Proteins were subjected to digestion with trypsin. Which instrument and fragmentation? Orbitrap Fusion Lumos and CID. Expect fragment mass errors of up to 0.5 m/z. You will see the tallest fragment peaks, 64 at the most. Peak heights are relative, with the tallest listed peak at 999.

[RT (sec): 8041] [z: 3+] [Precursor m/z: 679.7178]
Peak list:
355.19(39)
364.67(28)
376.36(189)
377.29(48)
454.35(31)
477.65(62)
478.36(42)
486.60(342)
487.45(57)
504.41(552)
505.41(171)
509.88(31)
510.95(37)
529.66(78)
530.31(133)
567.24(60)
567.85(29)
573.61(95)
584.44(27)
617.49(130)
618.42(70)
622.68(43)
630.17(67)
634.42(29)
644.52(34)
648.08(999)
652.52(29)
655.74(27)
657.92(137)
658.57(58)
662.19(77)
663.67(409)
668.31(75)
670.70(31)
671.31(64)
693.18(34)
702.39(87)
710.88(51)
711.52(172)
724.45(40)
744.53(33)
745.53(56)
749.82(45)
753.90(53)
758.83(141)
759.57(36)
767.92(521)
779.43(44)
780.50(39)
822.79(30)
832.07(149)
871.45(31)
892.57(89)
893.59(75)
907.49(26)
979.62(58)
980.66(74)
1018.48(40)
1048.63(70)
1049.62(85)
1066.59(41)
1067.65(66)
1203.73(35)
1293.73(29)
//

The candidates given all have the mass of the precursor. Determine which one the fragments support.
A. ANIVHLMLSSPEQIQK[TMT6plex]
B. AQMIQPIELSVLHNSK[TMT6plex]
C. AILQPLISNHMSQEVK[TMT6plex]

A, ANIVHLMLSSPEQIQK[TMT6plex].

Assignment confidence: firm, 99%
Assignments:
376.36 → y1
377.29 → y1 iso1
486.60 → y6^2
504.41 → y2
505.41 → y2 iso1
530.31 → y7^2
573.61 → y8^2 or b11-H2O^2
617.49 → y3
618.42 → y3 iso1
710.88 → b13^2
745.53 → y4
758.83 → b14-H2O^2 or b14-NH3^2
779.43 → b7
892.57 → b8
979.62 → b9
1048.63 → b10-H2O
1049.62 → b10-NH3
1066.59 → b10